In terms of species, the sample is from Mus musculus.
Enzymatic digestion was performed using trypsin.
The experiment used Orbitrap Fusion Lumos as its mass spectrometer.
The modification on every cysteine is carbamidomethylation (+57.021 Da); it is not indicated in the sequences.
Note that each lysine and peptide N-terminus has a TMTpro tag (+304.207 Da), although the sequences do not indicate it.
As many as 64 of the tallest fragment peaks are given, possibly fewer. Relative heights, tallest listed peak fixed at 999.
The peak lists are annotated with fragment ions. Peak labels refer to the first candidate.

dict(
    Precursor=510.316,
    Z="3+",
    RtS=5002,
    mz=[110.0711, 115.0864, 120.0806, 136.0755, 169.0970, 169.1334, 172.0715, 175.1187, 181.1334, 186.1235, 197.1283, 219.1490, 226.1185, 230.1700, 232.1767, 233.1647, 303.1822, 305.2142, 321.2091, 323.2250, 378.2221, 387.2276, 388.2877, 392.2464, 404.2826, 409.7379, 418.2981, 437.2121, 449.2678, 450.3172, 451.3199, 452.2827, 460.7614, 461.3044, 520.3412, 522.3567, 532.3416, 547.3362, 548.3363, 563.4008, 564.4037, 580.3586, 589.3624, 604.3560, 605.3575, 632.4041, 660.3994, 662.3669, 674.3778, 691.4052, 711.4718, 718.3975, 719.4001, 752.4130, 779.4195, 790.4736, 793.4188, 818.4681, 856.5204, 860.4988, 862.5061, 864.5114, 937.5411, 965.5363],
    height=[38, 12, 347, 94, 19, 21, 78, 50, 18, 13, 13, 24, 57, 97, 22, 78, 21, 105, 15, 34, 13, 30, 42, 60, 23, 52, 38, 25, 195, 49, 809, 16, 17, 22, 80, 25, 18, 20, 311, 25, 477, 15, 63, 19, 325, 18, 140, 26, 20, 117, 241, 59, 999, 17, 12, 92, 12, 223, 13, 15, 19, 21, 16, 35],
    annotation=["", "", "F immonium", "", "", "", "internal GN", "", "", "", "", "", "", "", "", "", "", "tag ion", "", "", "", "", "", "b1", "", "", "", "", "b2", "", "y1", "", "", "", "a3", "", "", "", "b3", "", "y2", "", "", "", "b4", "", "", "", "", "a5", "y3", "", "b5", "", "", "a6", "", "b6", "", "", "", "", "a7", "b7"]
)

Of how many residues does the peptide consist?
The peptide is 9 residues long.

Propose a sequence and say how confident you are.
SGVGNVFIK
Confidence: high, 99%